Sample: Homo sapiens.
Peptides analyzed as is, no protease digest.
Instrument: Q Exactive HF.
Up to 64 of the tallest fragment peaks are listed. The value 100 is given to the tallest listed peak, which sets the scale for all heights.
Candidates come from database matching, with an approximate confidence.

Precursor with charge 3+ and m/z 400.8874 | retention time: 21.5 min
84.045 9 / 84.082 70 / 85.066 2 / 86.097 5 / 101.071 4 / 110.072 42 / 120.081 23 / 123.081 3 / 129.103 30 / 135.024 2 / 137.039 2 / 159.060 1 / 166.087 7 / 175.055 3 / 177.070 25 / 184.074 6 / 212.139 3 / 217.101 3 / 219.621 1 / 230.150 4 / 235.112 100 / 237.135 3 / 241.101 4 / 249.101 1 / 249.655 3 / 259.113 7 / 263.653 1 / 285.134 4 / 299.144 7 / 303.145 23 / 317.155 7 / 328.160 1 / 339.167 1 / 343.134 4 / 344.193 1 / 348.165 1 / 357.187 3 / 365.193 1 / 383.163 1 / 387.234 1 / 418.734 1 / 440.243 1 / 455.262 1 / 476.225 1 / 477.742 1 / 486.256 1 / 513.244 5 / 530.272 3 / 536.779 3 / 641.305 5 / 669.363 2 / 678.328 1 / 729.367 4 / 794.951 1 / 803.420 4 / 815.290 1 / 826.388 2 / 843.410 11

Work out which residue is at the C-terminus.
Phenylalanine, written F.

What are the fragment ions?
84.082: imm(K-NH3)
110.072: imm(H)
120.081: imm(F)
303.145: y2
843.410: y7
84.045: imm(Q-NH3)
166.087: y1
513.244: y4-NH3
641.305: y5-NH3
230.150: b2
729.367: y6
285.134: y2-H2O
101.071: imm(Q)
536.779: y9++
530.272: y4
212.139: b2-H2O
826.388: y7-NH3
486.256: y8++
344.193: int. TKN
455.262: b4-NH3
365.193: int. QVH
477.742: y8-NH3++
263.653: b5-NH3++
328.160: int. AQQ

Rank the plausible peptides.
KTKNAQQVHF, 99%